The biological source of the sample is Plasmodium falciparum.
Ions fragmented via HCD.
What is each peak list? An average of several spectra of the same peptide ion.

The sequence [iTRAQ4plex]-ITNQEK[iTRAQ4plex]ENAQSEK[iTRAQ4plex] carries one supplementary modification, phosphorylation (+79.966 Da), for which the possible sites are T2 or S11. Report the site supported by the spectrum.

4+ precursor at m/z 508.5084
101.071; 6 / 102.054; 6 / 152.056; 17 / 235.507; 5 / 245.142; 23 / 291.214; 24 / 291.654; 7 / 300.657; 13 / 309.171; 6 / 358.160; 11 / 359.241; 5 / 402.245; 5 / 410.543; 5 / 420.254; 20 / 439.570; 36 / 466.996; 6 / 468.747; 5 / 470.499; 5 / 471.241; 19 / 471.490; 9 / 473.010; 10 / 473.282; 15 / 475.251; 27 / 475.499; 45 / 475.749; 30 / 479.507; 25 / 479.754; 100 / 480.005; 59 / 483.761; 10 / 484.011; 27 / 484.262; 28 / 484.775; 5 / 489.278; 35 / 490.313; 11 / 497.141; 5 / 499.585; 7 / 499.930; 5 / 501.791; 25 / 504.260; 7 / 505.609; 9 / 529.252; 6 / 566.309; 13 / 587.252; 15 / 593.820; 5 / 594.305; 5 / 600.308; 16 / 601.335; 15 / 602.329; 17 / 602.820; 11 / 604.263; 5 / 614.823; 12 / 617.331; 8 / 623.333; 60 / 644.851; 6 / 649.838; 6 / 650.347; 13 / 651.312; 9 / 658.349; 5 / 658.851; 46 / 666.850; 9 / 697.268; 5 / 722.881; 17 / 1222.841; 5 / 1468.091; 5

Looking at b6²⁺ at 501.791, b8²⁺ at 623.333 and b9²⁺ at 658.851, the match is with S11, not with T2. The site is S11: [iTRAQ4plex]-ITNQEK[iTRAQ4plex]ENAQS[Phospho]EK[iTRAQ4plex].

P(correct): 0.99
Interpreted peaks: imm Q 101.071; imm E 102.054; y3-H3PO4²⁺ 245.142; y1 291.214; y4-H3PO4²⁺ 309.171; y4²⁺ 358.160; b2 359.241; y2-H2O 402.245; y2 420.254; b3 473.282; p-H3PO4⁴⁺ 484.011; p-H3PO4⁴⁺ 13C 484.262; y3-H3PO4 489.278; b6²⁺ 501.791; b7²⁺ 566.309; y3 587.252; b4 601.335; y8-H3PO4²⁺ 602.329; y8-H3PO4²⁺ 13C 602.820; b8-NH3²⁺ 614.823; y4-H3PO4 617.331; b8²⁺ 623.333; b9-H2O²⁺ 649.838; b9-NH3²⁺ 650.347; y8²⁺ 651.312; b9²⁺ 658.851; y9-H3PO4²⁺ 666.850; b10²⁺ 722.881